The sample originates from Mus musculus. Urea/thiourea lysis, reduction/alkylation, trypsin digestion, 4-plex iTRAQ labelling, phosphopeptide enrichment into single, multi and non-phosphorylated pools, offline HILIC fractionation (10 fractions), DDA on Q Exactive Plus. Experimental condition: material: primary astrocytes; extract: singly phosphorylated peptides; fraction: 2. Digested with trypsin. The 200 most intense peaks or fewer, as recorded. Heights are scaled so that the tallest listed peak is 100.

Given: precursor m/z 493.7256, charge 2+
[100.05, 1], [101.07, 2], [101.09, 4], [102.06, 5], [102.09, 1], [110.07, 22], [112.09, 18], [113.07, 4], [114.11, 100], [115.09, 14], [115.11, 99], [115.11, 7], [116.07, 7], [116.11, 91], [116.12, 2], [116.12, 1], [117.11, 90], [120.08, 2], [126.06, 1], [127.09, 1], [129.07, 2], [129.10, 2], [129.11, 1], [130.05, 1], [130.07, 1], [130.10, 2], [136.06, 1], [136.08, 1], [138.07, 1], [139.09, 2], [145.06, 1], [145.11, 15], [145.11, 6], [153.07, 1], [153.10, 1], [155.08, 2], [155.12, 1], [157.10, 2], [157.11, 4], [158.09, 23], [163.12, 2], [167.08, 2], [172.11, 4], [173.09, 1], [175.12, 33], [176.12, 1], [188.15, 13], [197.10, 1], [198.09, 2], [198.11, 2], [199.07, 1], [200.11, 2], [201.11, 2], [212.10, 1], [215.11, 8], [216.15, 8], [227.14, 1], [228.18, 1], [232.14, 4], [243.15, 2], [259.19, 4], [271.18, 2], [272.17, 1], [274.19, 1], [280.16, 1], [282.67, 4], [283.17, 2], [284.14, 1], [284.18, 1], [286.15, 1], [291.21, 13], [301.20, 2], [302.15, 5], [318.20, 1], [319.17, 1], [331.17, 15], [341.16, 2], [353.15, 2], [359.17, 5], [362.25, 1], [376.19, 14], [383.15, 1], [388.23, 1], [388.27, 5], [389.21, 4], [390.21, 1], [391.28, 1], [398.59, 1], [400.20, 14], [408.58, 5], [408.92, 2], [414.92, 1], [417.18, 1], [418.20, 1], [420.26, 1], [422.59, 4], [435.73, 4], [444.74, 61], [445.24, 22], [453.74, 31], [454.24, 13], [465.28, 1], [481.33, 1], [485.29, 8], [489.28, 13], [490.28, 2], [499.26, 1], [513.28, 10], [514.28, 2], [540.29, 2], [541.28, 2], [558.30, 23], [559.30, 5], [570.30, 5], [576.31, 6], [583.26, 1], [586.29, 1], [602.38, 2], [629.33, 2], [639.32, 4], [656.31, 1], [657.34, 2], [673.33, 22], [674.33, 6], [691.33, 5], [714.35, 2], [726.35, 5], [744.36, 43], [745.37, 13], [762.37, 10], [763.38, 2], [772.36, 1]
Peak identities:
175.12	y1 +R
232.14	y2 +G
319.17	y3 +S
376.19	y4 +G
489.28	y5 +I
216.15	b1 +(+144.10)-A
331.17	b2 +D
157.11	y1-H2O
158.09	y1-NH3
215.11	y2-NH3
302.15	y3-NH3
359.17	y4-NH3
558.30	y6-H3PO4
673.33	y7-H3PO4
400.20	b3-H3PO4
513.28	b4-H3PO4
570.30	b5-H3PO4
657.34	b6-H3PO4
714.35	b7-H3PO4
188.15	a1
444.74	precursor-H3PO4++
145.06	GS internal
112.09	imm R-NH3
129.11	imm R
145.11	intact tag
114.11	reporter ion
115.11	reporter ion
115.11	reporter ion
116.11	reporter ion
116.12	reporter ion
116.12	reporter ion
117.11	reporter ion
176.12	y1 isotope
445.24	precursor-H3PO4++ isotope
490.28	y5 isotope
514.28	b4-H3PO4 isotope
559.30	y6-H3PO4 isotope
674.33	y7-H3PO4 isotope
Proposed sequence: (+144.10)-ADS(+79.97)IGSGR, probability 99%
Chemical formula: C33[13C]3H64N12[15N]O17P
Monoisotopic mass: 985.4352 Da
Matched intensity: 68%
Taxon: Mus musculus
Measured neutral mass: 985.437 Da
Order not fixed by the main ion series: none